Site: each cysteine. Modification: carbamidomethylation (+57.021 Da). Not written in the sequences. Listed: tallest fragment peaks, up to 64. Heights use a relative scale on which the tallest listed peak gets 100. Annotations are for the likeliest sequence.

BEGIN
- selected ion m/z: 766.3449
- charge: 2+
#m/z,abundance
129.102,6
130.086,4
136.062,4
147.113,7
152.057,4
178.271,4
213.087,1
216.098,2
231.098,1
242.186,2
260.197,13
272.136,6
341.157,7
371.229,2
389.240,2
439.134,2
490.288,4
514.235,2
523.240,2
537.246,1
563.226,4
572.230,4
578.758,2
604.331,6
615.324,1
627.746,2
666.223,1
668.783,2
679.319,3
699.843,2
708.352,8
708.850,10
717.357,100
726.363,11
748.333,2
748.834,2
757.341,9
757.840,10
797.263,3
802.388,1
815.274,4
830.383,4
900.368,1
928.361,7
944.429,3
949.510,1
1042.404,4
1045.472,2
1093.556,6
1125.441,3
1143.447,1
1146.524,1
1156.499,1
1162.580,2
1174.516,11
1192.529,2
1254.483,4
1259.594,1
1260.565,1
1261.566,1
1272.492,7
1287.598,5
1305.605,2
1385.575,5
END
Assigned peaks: 129.102: y(1)-H2O, 130.086: y(1)-NH3, 147.113: y(1), 213.087: internal TE-H2O, 216.098: internal NT, 231.098: internal TE, 242.186: y(2)-H2O, 260.197: y(2), 272.136: b(2), 341.157: b(3)-H3PO4, 371.229: y(3)-H2O, 389.240: y(3), 439.134: b(3), 490.288: y(4), 523.240: b(10)-H3PO4++, 563.226: b(10)-H2O++, 572.230: b(10)++, 604.331: y(5), 627.746: b(11)-H2O++, 666.223: b(6)-H2O, 717.357: precursor-H3PO4++, 757.341: precursor-H2O++, 757.840: precursor-NH3++, 797.263: b(7)-H2O, 815.274: b(7), 830.383: b(8)-H3PO4, 900.368: a(8), 928.361: b(8), 944.429: b(9)-H3PO4, 949.510: y(8), 1042.404: b(9), 1045.472: b(10)-H3PO4, 1093.556: y(10), 1125.441: b(10)-H2O, 1143.447: b(10), 1162.580: y(11)-H3PO4, 1174.516: b(11)-H3PO4, 1254.483: b(11)-H2O, 1260.565: y(11), 1261.566: y(11) 13C, 1272.492: b(11), 1287.598: b(12)-H3PO4, 1385.575: b(12)
Candidate: RDS(+79.97)GSTMINTELK 98%
Elemental formula: C58H103N18O26PS; Calculated mass: 1530.6749 Da; Share of listed intensity explained: 81%

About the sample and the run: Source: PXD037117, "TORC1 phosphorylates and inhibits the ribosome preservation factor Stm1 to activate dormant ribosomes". The study's record names Saccharomyces cerevisiae and Homo sapiens. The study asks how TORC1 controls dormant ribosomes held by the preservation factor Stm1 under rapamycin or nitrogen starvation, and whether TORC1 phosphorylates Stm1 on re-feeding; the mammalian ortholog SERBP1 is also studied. Sample conditions: extract: phosphopeptides (Fe(III)-IMAC enrichment). Analysis was carried out on Orbitrap Fusion Lumos.